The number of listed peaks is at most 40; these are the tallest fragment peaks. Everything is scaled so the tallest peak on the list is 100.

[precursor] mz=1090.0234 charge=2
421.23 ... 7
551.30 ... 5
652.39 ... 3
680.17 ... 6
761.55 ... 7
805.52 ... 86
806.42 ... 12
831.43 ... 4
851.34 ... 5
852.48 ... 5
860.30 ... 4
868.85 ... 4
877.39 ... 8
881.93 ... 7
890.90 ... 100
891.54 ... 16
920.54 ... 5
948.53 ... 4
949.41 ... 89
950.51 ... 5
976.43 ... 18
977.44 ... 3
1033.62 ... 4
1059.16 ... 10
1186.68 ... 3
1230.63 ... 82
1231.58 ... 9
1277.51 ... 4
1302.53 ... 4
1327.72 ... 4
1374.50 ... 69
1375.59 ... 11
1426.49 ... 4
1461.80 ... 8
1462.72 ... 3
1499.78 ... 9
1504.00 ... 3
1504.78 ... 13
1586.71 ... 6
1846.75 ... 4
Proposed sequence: ILGDMQPGDYFDLVLFGTR and a sodium ion in place of a proton (+21.982 Da), position not fixed by the fragments (90%)
Protein's organism: Homo sapiens
Fragment matches: {"b9": 949.41, "y7": 805.52, "y10": 1230.63, "b12": 1374.50, "b12 M+1": 1375.59, "y10 M+1": 1231.58, "y13": 1499.78, "b4": 421.23, "b14": 1586.71, "b6": 680.17, "b9 M+1": 950.51, "y8": 920.54, "b16": 1846.75, "y11-18": 1327.72, "y18^2": 1033.62, "y16^2": 948.53, "a6": 652.39}

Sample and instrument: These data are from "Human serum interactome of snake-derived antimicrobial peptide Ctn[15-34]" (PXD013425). The sample material stems from Homo sapiens. Digestion protease: trypsin. Instrument: LTQ Orbitrap Velos; fragmentation: CID. Fragment masses are of low resolution, good to about 0.5 m/z.